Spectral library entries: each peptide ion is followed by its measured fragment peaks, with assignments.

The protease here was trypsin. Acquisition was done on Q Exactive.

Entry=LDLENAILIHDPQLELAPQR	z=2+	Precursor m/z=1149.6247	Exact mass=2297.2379
#ProductMz	INTENSITY	annotation
175.118	79	y1
186.087	24	int NA
186.123	37
229.118	29	b2
233.128	22
342.203	21	b3
344.507	24
357.176	25	int LEN
383.201	81	y3-NH3
400.229	296	y3
410.203	24
411.186	29
412.255	49	int NAIL
414.197	25
428.213	90	int LENA
471.265	117	y4
479.258	31	int LIHD
524.270	34
525.223	31
526.214	51
541.297	60
543.239	133
564.228	22
568.260	36	b5-NH3
584.350	141	y5
585.272	33
592.345	23
611.303	63
621.286	21
628.330	36	a6
638.311	32	b6-H2O
639.299	122	b6-NH3
640.287	25
652.342	29	y11(2+)
654.380	28
656.324	204	b6
713.395	31	y6
724.387	36
752.382	72	b7-NH3
769.408	108	b7
821.964	22	y14(2+)
826.480	22	y7
837.469	24
865.465	78	b8-NH3
882.491	143	b8
906.453	30
914.506	38
978.550	22	b9-NH3
979.535	23
995.572	53	b9
1019.549	28
1035.570	79	y18(2+)
1051.586	1000	y9
1132.631	89	b10
1141.115	50	p-NH3(2+)
1166.612	262	y10
1247.660	169	b11
1303.670	477	y11
1416.755	217	y12
1529.838	248	y13
1642.924	67	y14
1714.910	27	b15
1827.984	26	b16
1899.026	29	b17
Confidence: high, 99%

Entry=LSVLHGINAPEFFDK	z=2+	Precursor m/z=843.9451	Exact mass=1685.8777
#ProductMz	INTENSITY	annotation
101.071	169
110.071	1000	Imm-H
120.081	888	Imm-F
129.102	839	y1-H2O
130.086	316	y1-NH3
136.075	364
139.508	147
146.072	119
147.112	580	y1
155.117	128
159.076	119
159.091	267
171.149	130
173.128	121	a2
175.118	254
177.032	290
183.113	277	b2-H2O
183.149	678
185.164	399	int VL-CO
195.087	131	int HG
199.144	143
199.180	144
200.139	781	int IN-CO
201.123	319	b2
208.401	111
211.144	342
213.159	121	int VL
218.149	119
220.481	117
226.119	133
227.102	116	int PE
228.134	263	int IN
233.128	171
233.647	112
262.141	131	y2
282.182	164	b3-H2O
321.141	171
344.494	310
370.492	237
389.182	146
399.540	215
409.208	349	y3
432.141	142
493.253	123
522.338	242	a5
550.334	332	b5
556.274	309	y4
568.350	187
607.357	225	b6
637.811	182	y11(2+)
638.314	186	y11(2+) M+1
782.371	287	y6
853.410	144	y7
905.517	300	b9
967.444	235	y8
1046.382	122
1080.527	128	y9
1110.624	267
1121.555	184
1131.621	131	b11
1137.552	702	y10
1250.594	135
1251.620	109
1274.613	267	y11
Confidence: high, 99%

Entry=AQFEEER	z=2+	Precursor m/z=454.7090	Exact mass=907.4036
#ProductMz	INTENSITY	annotation
102.055	68	Imm-E
103.819	44
104.053	46
108.015	31
112.087	31	Imm-R-NH3
115.086	79
116.070	32
117.199	31
120.080	158	Imm-F
122.241	54
127.616	57
129.102	68
133.350	46
136.061	87
139.477	85
143.080	47
143.117	56
146.041	62
153.084	32
155.080	86
158.092	61	y1-NH3
160.078	35
166.049	306
172.107	71	a2
175.118	402	y1
177.537	35
183.075	882	b2-NH3
187.143	48
197.240	42
200.102	1000	b2
208.358	73
220.439	65
231.113	98
233.604	37
247.956	70
263.703	69
280.999	65
300.016	44
300.053	46
304.161	98	y2
321.073	99
344.429	189
370.423	131
398.165	48
399.421	32
399.478	68
410.183	87	y6-H2O(2+)
415.190	37	y3-H2O
416.176	31	y3-NH3
416.260	56
418.228	78
432.025	53
433.202	329	y3
468.793	59
510.462	48
544.235	124	y4-H2O
545.227	31
557.947	30
562.243	526	y4
565.265	31
666.311	40
692.290	42	y5-NH3
709.313	991	y5
820.344	300	y6-NH3
Confidence: high, 99%

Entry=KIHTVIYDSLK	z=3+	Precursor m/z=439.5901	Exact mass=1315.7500
#ProductMz	INTENSITY	annotation
108.004	90
110.071	510	Imm-H
127.602	131
129.102	719	y1-H2O
130.086	364	y1-NH3
133.339	119
136.075	1000	Imm-Y
139.468	189
141.102	92
146.036	88
147.112	673	y1
153.067	114
166.060	125
169.133	177
173.128	334
175.118	235
186.987	93
187.143	268
197.241	77
200.139	100
201.123	177
208.342	146
217.137	123
233.574	148
247.932	98
251.150	87
263.682	132
280.954	95
300.013	197
321.040	124
321.082	110
344.403	407
347.229	172	y3
366.130	132	int YDS
370.359	127
370.412	139
376.193	580
379.245	131	b3
399.427	260
432.047	100
433.254	81
445.252	157
446.232	153
461.200	88
462.252	298	y4
468.762	123
479.210	82	int IYDS
480.289	126	b4
489.275	331
510.449	84
539.353	415
544.322	184
545.304	194
557.363	773
561.346	128	b5-H2O
562.336	112	b5-NH3
579.358	144	b5
590.325	772
625.318	720	y5
635.305	114
643.352	153
661.361	100
725.458	94
738.403	233	y6
Confidence: high, 99%

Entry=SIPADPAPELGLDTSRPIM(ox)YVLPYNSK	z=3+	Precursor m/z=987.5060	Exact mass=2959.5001
#ProductMz	INTENSITY	annotation
128.107	48
129.102	111	y1-H2O
130.086	46	y1-NH3
141.102	509	int PA-CO
147.112	84	y1
169.096	727	int PA
172.070	43
173.128	1000	a2
183.148	56	int IP-CO
199.107	62	int PE-CO
200.138	70
201.123	201	b2
211.143	44	int IP
212.138	143
213.086	88	int DP
227.102	111	int PE
234.145	161	y2
284.124	696	int PAD
321.146	55
340.187	47	int PEL
344.510	66
348.188	83	y3
355.161	54	int ADPA
370.466	53
375.167	83	int PYN
381.176	160	int PADP
395.191	51	int PAPE
399.529	60
424.218	192
452.212	627	int PADPA
462.196	61	int PYNS
508.275	68	int PAPEL
590.291	72	y5-H2O
591.278	115	y5-NH3
608.302	967	y5
623.301	50
625.318	66	int PELGLD
721.387	84	y6
770.400	49
770.735	87
791.390	45
842.940	65	y14(2+)
899.469	42
900.458	93	y15(2+)
920.802	206	y25(3+)
985.502	170	y17(2+)
1042.048	95	y18(2+)
1077.044	48
1106.571	46	y19(2+)
1123.090	191	y20-CH4SO(2+)
1146.093	41	y20-H2O(2+)
1155.092	599	y20(2+)
1190.608	78	y21(2+)
1207.140	187	y22-CH4SO(2+)
1230.629	64	y22-NH3(2+)
1239.146	509	y22(2+)
1296.657	76	y23(2+)
1332.680	56
1380.696	42	y25(2+)
1381.197	79	y25(2+) M+1
1381.682	51
1701.882	104
1869.983	72
1870.960	82
Confidence: high, 99%